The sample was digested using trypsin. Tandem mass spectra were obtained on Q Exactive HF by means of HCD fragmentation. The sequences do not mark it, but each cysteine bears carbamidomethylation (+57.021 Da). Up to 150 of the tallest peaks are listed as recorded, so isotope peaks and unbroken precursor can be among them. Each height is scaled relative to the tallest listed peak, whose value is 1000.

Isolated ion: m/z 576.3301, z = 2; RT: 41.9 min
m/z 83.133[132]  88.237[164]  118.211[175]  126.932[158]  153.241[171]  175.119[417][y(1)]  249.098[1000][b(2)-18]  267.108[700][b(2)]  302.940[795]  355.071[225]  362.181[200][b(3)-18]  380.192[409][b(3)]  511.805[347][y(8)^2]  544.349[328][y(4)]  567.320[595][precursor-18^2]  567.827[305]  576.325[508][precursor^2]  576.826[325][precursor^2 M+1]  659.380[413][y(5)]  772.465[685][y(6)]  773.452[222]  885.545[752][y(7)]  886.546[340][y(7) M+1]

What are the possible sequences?
- EHLLDQLKR, 0.99

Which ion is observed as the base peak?
That's b(2)-18 at m/z 249.098, in other words the first 2 residues (EH), charge 1+ after loss of water.

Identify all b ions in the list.
b2 and b3.